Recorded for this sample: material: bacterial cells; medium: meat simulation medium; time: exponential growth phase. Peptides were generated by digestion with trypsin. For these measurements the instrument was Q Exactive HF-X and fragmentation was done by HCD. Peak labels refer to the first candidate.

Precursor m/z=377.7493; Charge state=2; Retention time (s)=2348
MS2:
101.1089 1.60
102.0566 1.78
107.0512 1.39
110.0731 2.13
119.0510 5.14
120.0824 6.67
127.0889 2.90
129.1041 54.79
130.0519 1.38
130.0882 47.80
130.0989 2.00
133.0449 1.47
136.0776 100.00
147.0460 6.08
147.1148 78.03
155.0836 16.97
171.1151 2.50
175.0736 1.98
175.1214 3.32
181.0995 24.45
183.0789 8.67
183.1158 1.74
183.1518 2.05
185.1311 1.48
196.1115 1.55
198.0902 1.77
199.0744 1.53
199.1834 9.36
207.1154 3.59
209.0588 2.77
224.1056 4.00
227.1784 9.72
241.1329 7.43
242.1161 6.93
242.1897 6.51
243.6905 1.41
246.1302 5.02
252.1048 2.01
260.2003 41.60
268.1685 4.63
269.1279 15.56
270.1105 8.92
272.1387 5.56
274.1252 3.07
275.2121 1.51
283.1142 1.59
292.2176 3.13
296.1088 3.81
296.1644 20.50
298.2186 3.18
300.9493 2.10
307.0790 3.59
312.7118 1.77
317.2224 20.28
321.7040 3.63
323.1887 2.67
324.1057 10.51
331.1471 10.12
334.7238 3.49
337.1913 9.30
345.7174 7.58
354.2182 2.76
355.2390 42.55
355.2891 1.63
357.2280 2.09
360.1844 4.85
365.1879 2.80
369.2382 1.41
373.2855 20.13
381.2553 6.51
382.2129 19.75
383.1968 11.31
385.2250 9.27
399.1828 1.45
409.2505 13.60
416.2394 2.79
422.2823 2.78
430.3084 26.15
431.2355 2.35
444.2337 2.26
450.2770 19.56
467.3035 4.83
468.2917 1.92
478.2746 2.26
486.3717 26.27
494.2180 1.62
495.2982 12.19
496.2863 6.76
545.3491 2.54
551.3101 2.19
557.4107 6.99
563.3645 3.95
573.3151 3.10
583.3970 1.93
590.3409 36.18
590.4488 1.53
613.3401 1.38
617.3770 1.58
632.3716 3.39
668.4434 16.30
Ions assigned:
- y1, 147.1148
- y2, 260.2003
- y3, 373.2855
- y4, 486.3717
- y4^2+, 243.6905
- y5, 557.4107
- b2, 198.0902
- b3, 269.1279
- b4, 382.2129
- b5, 495.2982
- y1-18, 129.1041
- y1-17, 130.0882
- y2-18, 242.1897
- b4-17, 365.1879
- b5-17, 478.2746
- a3, 241.1329
- a4, 354.2182
- a5, 467.3035
- prec-17^2+, 369.2382
- int(T[Dehydrated]AL), 268.1685
- int(ALI), 298.2186
- int(T[Dehydrated]ALI), 381.2553
- K immonium, 101.1089
Potential peptides:
1. NT[Dehydrated]ALIIK [good]
PTMs: dehydration on T2; Molecular formula: C35H63N9O9; Theoretical neutral mass: 753.4749 Da; Share of listed intensity explained: 39%; Species: Carnobacterium maltaromaticum; Residues whose order the peaks leave open: N1-T2